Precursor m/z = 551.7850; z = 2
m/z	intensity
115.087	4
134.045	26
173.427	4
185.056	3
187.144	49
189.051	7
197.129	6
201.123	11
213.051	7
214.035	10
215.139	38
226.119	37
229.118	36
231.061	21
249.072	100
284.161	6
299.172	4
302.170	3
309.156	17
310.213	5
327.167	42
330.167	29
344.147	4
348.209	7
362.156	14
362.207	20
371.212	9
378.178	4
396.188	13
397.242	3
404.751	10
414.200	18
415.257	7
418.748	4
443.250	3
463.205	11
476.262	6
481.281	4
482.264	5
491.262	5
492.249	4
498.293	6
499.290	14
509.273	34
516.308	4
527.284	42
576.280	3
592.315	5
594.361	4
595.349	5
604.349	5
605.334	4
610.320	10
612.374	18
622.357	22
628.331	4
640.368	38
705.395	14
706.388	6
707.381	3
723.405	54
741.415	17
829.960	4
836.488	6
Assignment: PQTSLLTLDD (0.99)
Chemical formula: C47H79N11O19; Precursor error: +0.1 ppm; Share of listed intensity explained: 79%; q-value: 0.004; Neutral mass: 1101.555 Da; Stretches of unproven order: P1-Q2
Peak labels: y1+ = 134.05 | internal-LT-CO = 187.14 | internal-LT-H2O = 197.13 | internal-SL = 201.12 | internal-LT = 215.14 | b2+ = 226.12 | internal-LD = 229.12 | y2-H2O+ = 231.06 | y2+ = 249.07 | internal-TSL-H2O = 284.16 | a3+ = 299.17 | internal-TSL = 302.17 | b3-H2O+ = 309.16 | b3+ = 327.17 | internal-TLD = 330.17 | y3-H2O+ = 344.15 | y3+ = 362.16 | b4-H2O+ = 396.19 | b4+ = 414.20 | internal-TSLL = 415.26 | internal-LTLD = 443.25 | y4+ = 463.21 | a5+ = 499.29 | b5-H2O+ = 509.27 | b5+ = 527.28 | a6+ = 612.37 | b6-H2O+ = 622.36 | b6+ = 640.37 | b7-H2O+ = 723.41 | b7+ = 741.42 | b8-H2O+ = 836.49

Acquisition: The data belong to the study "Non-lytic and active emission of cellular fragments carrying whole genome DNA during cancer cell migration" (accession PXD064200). Species sampled: Mus musculus. Digestion of the proteins employed trypsin. Spectra were acquired on Orbitrap Fusion.